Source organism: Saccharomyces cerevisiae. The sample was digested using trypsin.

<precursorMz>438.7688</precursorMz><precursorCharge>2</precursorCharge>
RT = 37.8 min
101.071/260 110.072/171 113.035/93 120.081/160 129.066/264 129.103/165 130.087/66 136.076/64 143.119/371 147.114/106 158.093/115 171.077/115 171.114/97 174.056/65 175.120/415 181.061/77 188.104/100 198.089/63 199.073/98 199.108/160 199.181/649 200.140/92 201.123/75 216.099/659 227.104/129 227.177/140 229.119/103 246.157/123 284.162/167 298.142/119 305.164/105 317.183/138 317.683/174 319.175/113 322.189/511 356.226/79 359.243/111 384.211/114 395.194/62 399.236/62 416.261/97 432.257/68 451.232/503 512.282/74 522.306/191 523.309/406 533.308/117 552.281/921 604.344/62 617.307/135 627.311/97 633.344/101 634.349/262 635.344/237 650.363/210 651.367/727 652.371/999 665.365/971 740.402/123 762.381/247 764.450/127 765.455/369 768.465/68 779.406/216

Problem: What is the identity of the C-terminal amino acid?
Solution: R, arginine.

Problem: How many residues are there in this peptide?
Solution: 7 residues long.

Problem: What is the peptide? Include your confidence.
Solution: LLQYLAR
Estimated probability: 98%
Competing matches: none close

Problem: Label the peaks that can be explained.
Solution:
175.120 y1+
246.157 y2+
359.243 y3+
522.306 y4+
650.363 y5+
227.177 b2+
158.093 y1-NH3+
633.344 y5-NH3+
199.181 a2+
101.071 Imm-Q
136.076 Imm-Y

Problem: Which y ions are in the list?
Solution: y1, y2, y3, y4 and y5.

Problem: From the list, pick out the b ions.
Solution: b2.

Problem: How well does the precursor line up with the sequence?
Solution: Against the calculated m/z of 438.7687, the error is +0.2 ppm.

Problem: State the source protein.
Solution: Peroxisomal membrane protein PMP27 (PEX11, Q12462), residues 31 to 37.